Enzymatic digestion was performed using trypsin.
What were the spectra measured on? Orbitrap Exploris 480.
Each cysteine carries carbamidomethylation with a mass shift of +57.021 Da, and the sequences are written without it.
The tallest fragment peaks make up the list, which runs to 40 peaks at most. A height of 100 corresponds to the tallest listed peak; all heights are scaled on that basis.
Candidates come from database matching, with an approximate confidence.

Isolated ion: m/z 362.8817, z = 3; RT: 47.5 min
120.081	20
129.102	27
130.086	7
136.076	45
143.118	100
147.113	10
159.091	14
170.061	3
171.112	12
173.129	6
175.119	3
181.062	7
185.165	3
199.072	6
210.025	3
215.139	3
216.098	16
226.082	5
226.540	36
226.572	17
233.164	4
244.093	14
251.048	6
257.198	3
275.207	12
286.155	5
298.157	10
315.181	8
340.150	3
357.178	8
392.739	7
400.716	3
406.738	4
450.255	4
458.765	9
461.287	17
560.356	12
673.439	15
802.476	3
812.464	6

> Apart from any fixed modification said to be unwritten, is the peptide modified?
None to report.

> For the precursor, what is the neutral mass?
Take the m/z, subtract 1.00728, multiply what remains by 3, and you get 1085.623 Da.

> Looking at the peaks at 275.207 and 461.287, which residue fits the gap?
Observed 186.080, residue mass 186.079, matched to tryptophan (W).

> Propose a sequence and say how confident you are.
#1 GLNELVWKK (confidence 0.99)

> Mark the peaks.
143.118 (a2); 129.102 (y1-H2O); 461.287 (y3); 216.098 (internal-NE-CO); 673.439 (y5); 244.093 (internal-NE); 159.091 (W immonium); 171.112 (b2); 275.207 (y2); 560.356 (y4); 147.113 (y1); 458.765 (y7++); 357.178 (internal-LNE); 315.181 (internal-WK); 392.739 (y6-H2O++); 130.086 (y1-NH3); 286.155 (internal-VW); 226.082 (internal-NE-H2O); 450.255 (y7-NH3++); 802.476 (y6); 257.198 (y2-H2O)

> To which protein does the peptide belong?
M18 family aminopeptidase (Ferpe_0782, H9UBK6), residues 2 to 10.